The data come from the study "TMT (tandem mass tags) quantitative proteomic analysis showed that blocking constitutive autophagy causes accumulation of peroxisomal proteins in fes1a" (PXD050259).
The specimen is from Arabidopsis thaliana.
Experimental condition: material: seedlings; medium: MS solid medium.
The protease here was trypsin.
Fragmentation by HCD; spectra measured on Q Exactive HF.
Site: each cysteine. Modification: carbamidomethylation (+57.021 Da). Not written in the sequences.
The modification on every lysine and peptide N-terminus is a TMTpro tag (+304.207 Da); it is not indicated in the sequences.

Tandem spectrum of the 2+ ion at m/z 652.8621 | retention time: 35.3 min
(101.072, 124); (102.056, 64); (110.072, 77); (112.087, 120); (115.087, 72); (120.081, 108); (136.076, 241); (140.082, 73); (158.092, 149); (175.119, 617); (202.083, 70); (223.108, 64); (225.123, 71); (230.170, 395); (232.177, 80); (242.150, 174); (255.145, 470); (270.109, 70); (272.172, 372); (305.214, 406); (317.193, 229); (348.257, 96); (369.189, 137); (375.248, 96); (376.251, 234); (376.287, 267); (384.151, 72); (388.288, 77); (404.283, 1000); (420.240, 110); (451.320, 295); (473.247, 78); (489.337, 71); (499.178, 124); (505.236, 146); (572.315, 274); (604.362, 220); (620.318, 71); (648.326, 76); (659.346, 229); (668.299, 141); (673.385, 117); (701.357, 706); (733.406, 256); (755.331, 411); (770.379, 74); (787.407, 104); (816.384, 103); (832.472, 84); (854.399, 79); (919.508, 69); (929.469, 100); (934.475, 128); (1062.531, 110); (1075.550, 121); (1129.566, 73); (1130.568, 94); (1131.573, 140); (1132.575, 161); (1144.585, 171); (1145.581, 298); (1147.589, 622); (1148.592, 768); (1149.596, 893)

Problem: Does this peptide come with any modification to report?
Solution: Negative.

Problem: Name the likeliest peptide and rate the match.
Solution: AIDEVSNPR
Probability correct: 99%

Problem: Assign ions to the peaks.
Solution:
102.06 → imm. E
112.09 → imm. R-17
158.09 → y1-17
175.12 → y1
255.15 → y2-17
272.17 → y2
305.21 → whole tag
348.26 → a1
369.19 → y3-17
376.25 → b1
473.25 → y4
489.34 → b2
572.32 → y5
604.36 → b3
701.36 → y6
733.41 → b4
816.38 → y7
832.47 → b5
919.51 → b6
929.47 → y8